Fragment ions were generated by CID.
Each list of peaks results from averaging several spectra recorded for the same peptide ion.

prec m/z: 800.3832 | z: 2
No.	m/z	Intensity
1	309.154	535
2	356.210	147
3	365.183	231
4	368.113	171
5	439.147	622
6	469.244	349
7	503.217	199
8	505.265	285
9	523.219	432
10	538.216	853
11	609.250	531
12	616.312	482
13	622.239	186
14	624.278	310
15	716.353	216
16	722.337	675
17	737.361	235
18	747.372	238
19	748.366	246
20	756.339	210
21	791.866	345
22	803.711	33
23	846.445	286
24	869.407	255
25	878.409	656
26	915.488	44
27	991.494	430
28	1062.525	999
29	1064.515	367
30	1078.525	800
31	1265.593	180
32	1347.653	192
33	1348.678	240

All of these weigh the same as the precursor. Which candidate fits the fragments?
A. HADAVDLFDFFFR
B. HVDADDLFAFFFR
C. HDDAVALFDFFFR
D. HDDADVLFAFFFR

Option C.

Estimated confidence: very high
Annotated peaks:
368.113,b(3)
439.147,b(4)
469.244,y(3)
538.216,b(5)
609.250,b(6)
616.312,y(4)
722.337,b(7)
791.866,precursor-NH3++
869.407,b(8)
878.409,y(6)
991.494,y(7)
1062.525,y(8)
1347.653,y(11)
1348.678,y(11) iso1